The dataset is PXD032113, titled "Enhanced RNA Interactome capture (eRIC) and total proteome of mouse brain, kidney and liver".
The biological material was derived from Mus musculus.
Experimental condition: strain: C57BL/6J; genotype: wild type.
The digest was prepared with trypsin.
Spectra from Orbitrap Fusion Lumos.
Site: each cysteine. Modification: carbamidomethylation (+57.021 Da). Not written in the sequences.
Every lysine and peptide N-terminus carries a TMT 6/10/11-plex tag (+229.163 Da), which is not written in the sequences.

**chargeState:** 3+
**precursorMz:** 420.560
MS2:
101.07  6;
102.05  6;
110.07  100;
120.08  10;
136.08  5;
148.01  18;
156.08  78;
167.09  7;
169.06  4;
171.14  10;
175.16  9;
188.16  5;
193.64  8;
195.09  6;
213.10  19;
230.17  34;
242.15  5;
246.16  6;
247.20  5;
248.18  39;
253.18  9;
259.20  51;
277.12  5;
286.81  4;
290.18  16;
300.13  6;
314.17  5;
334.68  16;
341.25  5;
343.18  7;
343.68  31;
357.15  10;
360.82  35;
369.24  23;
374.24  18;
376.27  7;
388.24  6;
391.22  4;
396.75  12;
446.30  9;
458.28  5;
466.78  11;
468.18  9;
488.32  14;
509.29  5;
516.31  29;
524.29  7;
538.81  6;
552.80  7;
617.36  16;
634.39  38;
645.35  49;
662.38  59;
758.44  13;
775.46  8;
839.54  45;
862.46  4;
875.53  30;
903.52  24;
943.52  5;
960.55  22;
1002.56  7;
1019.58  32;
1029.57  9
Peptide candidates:
  RFELQGSGH, 99%
Mods: only the fixed ones | Calculated mass: 1258.6621 Da | Backbone bonds with an ion: 7 of 8 | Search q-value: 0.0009 | Protein match: von Willebrand factor A domain-containing protein 8 (Vwa8, Q8CC88) | Location: 360-368 | Observed mass: 1258.658 Da | Termini: one end was not made by the enzyme
Marked peaks: 156.08 y1 +H, 213.10 y2 +G, 300.13 y3 +S, 357.15 y4 +G, 193.64 b1^2 +R, 662.38 b3 +FE, 775.46 b4 +L, 388.24 b4^2, 903.52 b5 +Q, 960.55 b6 +G, 524.29 b7^2 +S, 552.80 b8^2 +G, 195.09 y2-H2O, 468.18 y5-NH3, 516.31 b2-NH3, 645.35 b3-NH3, 758.44 b4-NH3, 943.52 b6-NH3, 1029.57 b7-H2O, 634.39 a3, 875.53 a5, 242.15 internal LQ, 277.12 internal FE, 101.07 Q immonium, 102.05 E immonium, 110.07 H immonium, 120.08 F immonium, 230.17 whole tag